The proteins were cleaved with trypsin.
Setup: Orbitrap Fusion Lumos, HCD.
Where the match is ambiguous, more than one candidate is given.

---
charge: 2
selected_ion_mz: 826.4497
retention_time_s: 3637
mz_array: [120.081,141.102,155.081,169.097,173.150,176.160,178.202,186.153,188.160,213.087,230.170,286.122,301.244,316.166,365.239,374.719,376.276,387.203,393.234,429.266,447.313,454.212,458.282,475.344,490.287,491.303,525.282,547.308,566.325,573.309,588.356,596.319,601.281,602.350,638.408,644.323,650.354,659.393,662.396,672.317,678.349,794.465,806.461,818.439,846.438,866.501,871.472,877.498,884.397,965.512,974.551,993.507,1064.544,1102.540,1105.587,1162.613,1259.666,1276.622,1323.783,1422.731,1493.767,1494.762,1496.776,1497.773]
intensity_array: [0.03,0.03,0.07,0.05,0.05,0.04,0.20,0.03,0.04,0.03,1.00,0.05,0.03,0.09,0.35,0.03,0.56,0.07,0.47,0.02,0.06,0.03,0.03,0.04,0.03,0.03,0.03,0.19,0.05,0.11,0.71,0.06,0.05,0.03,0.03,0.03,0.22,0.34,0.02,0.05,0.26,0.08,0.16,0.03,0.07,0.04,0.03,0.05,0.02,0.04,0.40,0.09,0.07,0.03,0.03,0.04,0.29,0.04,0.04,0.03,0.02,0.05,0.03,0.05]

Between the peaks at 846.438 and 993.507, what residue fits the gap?
A difference of 147.069 is observed; it matches phenylalanine (F), residue mass 147.068.

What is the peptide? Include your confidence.
(tmt)-YPGMPAFAPDK(tmt)
Match confidence: firm

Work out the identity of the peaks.
120.081 = immonium F, 141.102 = internal PA-CO, 155.081 = internal PG, 169.097 = internal PA, 213.087 = internal PD, 230.170 = tag ion, 286.122 = internal PGM, 316.166 = internal PAF, 365.239 = a1, 376.276 = y1, 387.203 = internal PAFA, 393.234 = b1, 454.212 = internal PGMPA, 490.287 = b2, 491.303 = y2, 547.308 = b3, 588.356 = y3, 601.281 = internal PGMPAF, 650.354 = a4, 659.393 = y4, 678.349 = b4, 806.461 = y5, 818.439 = a6, 846.438 = b6, 877.498 = y6, 965.512 = a7, 974.551 = y7, 993.507 = b7, 1064.544 = b8, 1105.587 = y8, 1162.613 = y9, 1259.666 = y10, 1276.622 = b10

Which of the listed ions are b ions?
b1, b2, b3, b4, b6, b7, b8 and b10.

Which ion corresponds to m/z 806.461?
That's y5 at m/z 806.461, in other words the last 5 residues (FAPDK), charge 1+.

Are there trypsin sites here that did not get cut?
No.

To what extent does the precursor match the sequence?
Referenced to the computed m/z of 826.4495, the error is +0.2 ppm.